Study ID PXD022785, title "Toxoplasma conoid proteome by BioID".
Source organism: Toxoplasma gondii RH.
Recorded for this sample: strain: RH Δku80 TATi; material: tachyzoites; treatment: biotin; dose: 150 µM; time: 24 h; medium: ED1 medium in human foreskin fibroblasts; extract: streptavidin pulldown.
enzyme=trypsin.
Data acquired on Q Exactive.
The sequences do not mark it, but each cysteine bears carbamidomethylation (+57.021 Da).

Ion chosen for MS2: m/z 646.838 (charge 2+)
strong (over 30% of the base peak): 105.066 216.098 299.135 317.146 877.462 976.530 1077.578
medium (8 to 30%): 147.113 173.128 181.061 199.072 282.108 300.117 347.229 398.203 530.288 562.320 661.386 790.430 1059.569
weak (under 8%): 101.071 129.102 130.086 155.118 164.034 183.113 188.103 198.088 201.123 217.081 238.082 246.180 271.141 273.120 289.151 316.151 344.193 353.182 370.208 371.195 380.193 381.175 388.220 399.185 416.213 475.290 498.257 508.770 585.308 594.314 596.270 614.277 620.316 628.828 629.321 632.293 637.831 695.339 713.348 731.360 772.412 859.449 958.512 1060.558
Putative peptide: SQTVSEVSQTVK 0.99
Chemical formula: C53H93N15O22
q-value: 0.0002
Protein match: Uncharacterized protein (TGRH88_074240, A0A7J6K3S5)
Protein positions: 49-60
Identified fragments:
ion	m/z
y1+	147.113
y2+	246.180
y3+	347.229
y4+	475.290
y5+	562.320
y6+	661.386
y7+	790.430
y8+	877.462
y9+	976.530
y10+	1077.578
b2+	216.098
b3+	317.146
b4+	416.213
b6+	632.293
b7+	731.360
y1-H2O+	129.102
y1-NH3+	130.086
y7-H2O+	772.412
y8-H2O+	859.449
y9-H2O+	958.512
y10-H2O+	1059.569
y10-NH3+	1060.558
y10-H2O++	530.288
y11-H2O++	594.314
b2-H2O+	198.088
b2-NH3+	199.072
b3-H2O+	299.135
b3-NH3+	300.117
b4-H2O+	398.203
b4-NH3+	399.185
b6-H2O+	614.277
b7-H2O+	713.348
a2+	188.103
a3+	289.151
a4+	388.220
parent-H2O++	637.831
int. TV-CO	173.128
int. TV-H2O	183.113
int. TV	201.123
int. SE	217.081
int. VSE	316.151
immonium Q	101.071